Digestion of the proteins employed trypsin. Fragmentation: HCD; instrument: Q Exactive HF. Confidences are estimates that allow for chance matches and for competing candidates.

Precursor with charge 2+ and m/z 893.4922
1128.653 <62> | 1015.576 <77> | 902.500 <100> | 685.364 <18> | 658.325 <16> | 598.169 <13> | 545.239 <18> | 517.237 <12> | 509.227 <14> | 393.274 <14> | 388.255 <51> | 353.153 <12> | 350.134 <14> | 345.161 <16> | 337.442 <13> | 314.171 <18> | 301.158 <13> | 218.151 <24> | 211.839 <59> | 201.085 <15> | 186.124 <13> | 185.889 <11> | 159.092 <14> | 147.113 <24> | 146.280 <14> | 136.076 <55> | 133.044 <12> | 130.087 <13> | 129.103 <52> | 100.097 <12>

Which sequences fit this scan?
AELC[+57.0215]AILLGKDVDGLAK
Probability correct: 99%
Lower-ranked matches: n/a

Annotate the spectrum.
y1: 147.11
y2: 218.15
y4: 388.26
y9: 902.50
y10: 1015.58
y11: 1128.65
b2: 201.09
b3: 314.17
b5: 545.24
b6: 658.33
y1-H2O: 129.10
y1-NH3: 130.09
internal GK: 186.12
internal LC[+57.0215]A: 345.16
immonium C(cam): 133.04

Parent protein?
Alpha-subunit of electron transfer flavoprotein (etfA1, Q188I8), residues 44 to 60.

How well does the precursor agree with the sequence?
-0.4 ppm, based on a calculated m/z of 893.4926.